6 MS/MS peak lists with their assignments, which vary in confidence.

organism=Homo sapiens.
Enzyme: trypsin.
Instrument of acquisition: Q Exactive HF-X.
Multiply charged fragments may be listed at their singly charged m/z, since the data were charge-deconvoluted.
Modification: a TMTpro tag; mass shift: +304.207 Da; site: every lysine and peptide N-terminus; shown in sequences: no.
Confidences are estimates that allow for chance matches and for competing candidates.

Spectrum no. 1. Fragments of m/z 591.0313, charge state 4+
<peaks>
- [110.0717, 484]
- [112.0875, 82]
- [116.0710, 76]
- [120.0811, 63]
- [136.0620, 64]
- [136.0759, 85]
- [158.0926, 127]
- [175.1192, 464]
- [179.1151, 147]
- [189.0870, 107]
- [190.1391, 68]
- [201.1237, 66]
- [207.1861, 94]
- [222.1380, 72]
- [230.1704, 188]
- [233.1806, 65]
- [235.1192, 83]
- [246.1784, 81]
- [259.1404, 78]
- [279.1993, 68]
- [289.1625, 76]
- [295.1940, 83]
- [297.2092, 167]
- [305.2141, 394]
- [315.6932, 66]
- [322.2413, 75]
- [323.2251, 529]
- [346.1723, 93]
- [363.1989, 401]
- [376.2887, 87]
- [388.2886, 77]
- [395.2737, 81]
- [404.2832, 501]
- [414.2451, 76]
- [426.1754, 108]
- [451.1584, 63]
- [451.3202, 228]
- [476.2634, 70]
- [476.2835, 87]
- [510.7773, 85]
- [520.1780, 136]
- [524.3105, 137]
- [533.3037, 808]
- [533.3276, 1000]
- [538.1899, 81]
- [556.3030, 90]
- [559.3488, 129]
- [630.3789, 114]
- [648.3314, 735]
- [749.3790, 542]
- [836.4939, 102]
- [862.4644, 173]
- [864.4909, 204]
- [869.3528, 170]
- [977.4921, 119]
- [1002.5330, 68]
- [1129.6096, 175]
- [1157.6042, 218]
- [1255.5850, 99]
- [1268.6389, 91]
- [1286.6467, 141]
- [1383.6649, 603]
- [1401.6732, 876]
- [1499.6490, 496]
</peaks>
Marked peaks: 110.0717: Imm-H | 112.0875: Imm-R-NH3 | 158.0926: y1-NH3+ | 175.1192: y1+ | 189.0870: int ST | 201.1237: int LS | 235.1192: int PH | 259.1404: y2-NH3+ | 305.2141: tag ion | 346.1723: y3-NH3+ | 363.1989: y3+ | 376.2887: a1+ | 404.2832: b1+ | 476.2634: b6++ | 476.2835: y4+ | 510.7773: b7-H3PO4++ | 533.3037: y5+ | 533.3276: b2+ | 630.3789: b3+ | 648.3314: y6+ | 749.3790: y7+ | 836.4939: a5+ | 862.4644: y8+ | 864.4909: b5+ | 977.4921: y9+ | 1157.6042: b8-H3PO4+ | 1255.5850: b8+ | 1286.6467: b9-H3PO4+ | 1401.6732: b10-H3PO4+ | 1499.6490: b10+
Rank 1: VEPPHSS[+79.9663]HEDLTDGLSTR
Probability: 70%
Lower-ranked matches: VEPPHS[+79.9663]SHEDLTDGLSTR (confidence 30%)
Same sequence; the site is what is uncertain.
Observed mass: 2360.096 Da

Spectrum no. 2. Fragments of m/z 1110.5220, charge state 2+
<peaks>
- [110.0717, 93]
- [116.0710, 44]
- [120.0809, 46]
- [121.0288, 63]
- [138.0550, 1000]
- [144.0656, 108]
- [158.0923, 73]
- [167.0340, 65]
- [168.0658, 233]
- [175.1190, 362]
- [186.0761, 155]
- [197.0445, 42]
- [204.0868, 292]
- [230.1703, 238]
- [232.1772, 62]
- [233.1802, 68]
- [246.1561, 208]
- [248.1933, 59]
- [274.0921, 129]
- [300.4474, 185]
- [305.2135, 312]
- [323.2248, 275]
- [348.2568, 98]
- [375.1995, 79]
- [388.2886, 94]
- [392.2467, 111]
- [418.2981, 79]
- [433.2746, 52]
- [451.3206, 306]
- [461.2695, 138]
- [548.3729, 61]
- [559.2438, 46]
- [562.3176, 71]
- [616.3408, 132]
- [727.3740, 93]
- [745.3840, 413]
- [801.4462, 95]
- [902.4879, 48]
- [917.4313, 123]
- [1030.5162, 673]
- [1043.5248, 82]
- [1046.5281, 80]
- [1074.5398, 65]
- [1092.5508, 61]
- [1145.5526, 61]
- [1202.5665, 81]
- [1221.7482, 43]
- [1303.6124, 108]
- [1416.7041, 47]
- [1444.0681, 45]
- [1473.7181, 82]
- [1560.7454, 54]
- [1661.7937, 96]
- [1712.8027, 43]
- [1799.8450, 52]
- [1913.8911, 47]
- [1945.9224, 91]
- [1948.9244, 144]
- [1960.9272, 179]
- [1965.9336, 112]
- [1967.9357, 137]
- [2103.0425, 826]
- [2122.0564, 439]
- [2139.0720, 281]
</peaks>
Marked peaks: 158.0923: y1-NH3+ | 175.1190: y1+ | 246.1561: y2+ | 305.2135: tag ion | 375.1995: y3+ | 392.2467: b1+ | 461.2695: b2-H3PO4+ | 559.2438: b2+ | 562.3176: b3-H3PO4+ | 616.3408: y5+ | 727.3740: y6-H2O+ | 745.3840: y6+ | 917.4313: b6+ | 1030.5162: y9+ | 1092.5508: b9-H3PO4+ | 1145.5526: y10+ | 1202.5665: y11+ | 1303.6124: b10+ | 1416.7041: y13+ | 1473.7181: y14+ | 1560.7454: y15+ | 1661.7937: y16+
Rank 1: SS[+79.9663]TSGITGDIGDELQEAR
Probability: 95%
Modified residues: phosphorylation on S2 | Observed mass: 2219.029 Da

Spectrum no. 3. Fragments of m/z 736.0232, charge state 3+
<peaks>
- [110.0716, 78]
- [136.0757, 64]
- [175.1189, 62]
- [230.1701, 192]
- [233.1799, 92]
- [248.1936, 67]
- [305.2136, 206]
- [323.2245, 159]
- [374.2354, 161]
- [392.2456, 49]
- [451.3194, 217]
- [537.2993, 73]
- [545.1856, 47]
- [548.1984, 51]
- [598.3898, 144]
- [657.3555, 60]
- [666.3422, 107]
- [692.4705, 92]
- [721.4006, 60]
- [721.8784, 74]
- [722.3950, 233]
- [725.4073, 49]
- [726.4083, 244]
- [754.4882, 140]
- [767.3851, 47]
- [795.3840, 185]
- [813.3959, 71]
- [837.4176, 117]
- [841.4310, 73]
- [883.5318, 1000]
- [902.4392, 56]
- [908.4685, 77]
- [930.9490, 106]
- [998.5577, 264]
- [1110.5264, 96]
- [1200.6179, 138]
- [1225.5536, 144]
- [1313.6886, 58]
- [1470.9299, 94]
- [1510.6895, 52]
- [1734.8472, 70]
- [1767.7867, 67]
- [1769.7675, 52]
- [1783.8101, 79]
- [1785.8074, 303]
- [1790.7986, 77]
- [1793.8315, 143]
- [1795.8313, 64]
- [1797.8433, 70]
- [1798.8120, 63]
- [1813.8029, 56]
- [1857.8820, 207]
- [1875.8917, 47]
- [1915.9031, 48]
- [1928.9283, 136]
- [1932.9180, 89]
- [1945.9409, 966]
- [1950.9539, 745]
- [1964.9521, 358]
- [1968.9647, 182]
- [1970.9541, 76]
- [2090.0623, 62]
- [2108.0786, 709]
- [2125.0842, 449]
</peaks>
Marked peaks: 136.0757: Imm-Y | 305.2136: tag ion | 451.3194: y1+ | 537.2993: b2-H3PO4+ | 598.3898: y2+ | 657.3555: y8++ | 666.3422: b3-H3PO4+ | 721.8784: y9++ | 754.4882: y3+ | 795.3840: b4-H3PO4+ | 883.5318: y4+ | 908.4685: b5-H3PO4+ | 998.5577: y5+ | 1110.5264: b7-H3PO4+ | 1200.6179: y7+ | 1225.5536: b8-H3PO4+ | 1510.6895: b10-H3PO4+ | 1734.8472: y11+
Rank 1: S[+79.9663]YEEISDDERFK
Probability: 99%
Modified residues: phosphorylation on S1 | Observed mass: 2205.048 Da

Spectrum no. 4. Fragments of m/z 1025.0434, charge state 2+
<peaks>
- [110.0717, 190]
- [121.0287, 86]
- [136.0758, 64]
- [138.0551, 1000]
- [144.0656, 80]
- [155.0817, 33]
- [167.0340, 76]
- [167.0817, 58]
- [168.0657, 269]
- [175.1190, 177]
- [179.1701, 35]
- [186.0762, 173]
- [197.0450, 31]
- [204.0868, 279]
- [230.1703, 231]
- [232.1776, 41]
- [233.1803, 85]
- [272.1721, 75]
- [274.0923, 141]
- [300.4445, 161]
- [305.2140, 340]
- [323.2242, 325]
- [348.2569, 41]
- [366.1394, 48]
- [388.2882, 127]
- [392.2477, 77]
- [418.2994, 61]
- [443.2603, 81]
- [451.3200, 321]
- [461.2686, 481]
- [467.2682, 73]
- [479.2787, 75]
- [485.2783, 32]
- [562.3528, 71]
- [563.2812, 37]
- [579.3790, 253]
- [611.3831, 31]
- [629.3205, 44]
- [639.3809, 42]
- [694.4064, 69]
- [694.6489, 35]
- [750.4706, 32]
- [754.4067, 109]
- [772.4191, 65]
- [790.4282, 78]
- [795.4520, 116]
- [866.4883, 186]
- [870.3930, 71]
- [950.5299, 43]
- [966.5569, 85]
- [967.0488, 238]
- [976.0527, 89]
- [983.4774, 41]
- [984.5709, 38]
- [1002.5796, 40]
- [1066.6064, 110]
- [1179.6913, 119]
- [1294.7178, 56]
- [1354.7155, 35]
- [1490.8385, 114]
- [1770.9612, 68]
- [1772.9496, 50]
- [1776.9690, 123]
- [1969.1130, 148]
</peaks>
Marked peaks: 305.2140: tag ion | 392.2477: b1+ | 451.3200: y1+ | 461.2686: b2-H3PO4+ | 562.3528: y2-NH3+ | 579.3790: y2+ | 694.4064: y3+ | 772.4191: b5-H3PO4+ | 795.4520: y4+ | 866.4883: y5+ | 870.3930: b5+ | 976.0527: precursor-H3PO4++ | 983.4774: b6+ | 984.5709: b7-H3PO4+ | 1066.6064: y7+ | 1179.6913: y8+ | 1294.7178: y9+ | 1490.8385: y11+
Rank 1: SS[+79.9663]PVDLVTATDQK
Probability: 99%
Modified residues: phosphorylation on S2 | Observed mass: 2048.072 Da

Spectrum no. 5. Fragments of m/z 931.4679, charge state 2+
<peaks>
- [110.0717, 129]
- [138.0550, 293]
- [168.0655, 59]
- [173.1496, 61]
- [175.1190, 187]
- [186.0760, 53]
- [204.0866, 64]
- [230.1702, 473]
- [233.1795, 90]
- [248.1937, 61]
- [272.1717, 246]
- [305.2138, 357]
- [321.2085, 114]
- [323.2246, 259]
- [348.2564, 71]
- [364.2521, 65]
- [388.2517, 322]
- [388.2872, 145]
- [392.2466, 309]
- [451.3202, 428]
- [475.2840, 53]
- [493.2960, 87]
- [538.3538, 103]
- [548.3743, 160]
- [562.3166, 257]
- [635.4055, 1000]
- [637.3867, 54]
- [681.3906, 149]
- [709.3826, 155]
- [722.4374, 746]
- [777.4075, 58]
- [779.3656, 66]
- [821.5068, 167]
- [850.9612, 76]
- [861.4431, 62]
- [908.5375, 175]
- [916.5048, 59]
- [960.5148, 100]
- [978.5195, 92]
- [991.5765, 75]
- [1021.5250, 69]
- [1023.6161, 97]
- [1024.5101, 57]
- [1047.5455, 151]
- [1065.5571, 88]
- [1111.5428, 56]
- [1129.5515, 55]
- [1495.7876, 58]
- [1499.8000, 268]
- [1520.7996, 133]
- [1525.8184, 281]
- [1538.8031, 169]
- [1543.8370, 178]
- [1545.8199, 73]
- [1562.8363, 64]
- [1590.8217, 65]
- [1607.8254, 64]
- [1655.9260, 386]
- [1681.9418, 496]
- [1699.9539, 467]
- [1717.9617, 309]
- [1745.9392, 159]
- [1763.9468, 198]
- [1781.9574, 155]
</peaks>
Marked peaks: 305.2138: tag ion | 364.2521: a1+ | 392.2466: b1+ | 451.3202: y1+ | 475.2840: b2-H2O+ | 493.2960: b2+ | 538.3538: y2+ | 562.3166: b3-H3PO4+ | 635.4055: y3+ | 709.3826: b4-H3PO4+ | 722.4374: y4+ | 821.5068: y5+ | 908.5375: y6+ | 991.5765: y7-CH4SO+ | 1129.5515: b8-H3PO4+
Rank 1: STS[+79.9663]FM[+15.9949]SVSPSK
Probability: 98%
Modified residues: phosphorylation on S3 and oxidation on M5 | Observed mass: 1860.921 Da

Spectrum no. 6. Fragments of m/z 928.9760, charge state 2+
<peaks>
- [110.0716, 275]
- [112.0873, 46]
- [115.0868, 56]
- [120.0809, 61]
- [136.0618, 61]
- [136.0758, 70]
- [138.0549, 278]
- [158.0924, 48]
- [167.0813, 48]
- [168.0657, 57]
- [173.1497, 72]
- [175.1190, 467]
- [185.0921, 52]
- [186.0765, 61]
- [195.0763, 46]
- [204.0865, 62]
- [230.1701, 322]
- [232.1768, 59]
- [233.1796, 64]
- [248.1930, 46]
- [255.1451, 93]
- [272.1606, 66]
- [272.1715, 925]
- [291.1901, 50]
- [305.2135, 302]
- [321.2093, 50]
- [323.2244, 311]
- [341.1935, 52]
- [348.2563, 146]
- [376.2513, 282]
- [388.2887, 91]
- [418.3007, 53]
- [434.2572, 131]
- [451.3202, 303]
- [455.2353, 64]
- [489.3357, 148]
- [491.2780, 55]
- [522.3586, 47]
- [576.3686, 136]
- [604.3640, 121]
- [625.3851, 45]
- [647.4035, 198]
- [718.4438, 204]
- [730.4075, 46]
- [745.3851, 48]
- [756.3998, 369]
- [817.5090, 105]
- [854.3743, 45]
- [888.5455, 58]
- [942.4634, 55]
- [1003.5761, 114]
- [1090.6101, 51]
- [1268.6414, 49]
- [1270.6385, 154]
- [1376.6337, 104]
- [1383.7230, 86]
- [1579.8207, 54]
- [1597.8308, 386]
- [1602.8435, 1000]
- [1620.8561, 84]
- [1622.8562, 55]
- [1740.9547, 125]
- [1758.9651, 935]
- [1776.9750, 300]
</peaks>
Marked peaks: 112.0873: Imm-R-NH3 | 158.0924: y1-NH3+ | 175.1190: y1+ | 255.1451: y2-NH3+ | 272.1606: int LSA | 272.1715: y2+ | 305.2135: tag ion | 341.1935: y3-H3PO4+ | 348.2563: a1+ | 376.2513: b1+ | 455.2353: y4-H3PO4+ | 489.3357: b2+ | 576.3686: b3+ | 647.4035: b4+ | 718.4438: b5+ | 756.3998: y7-H3PO4+ | 817.5090: b6+ | 854.3743: y7+ | 888.5455: b7+ | 942.4634: y9-H3PO4+ | 1003.5761: b8+ | 1090.6101: b9+ | 1270.6385: y13-H3PO4+ | 1383.7230: y14-H3PO4+
Rank 1: ALSAAVADSLTNS[+79.9663]PR
Probability: 99%
Modified residues: phosphorylation on S13 | Observed mass: 1855.937 Da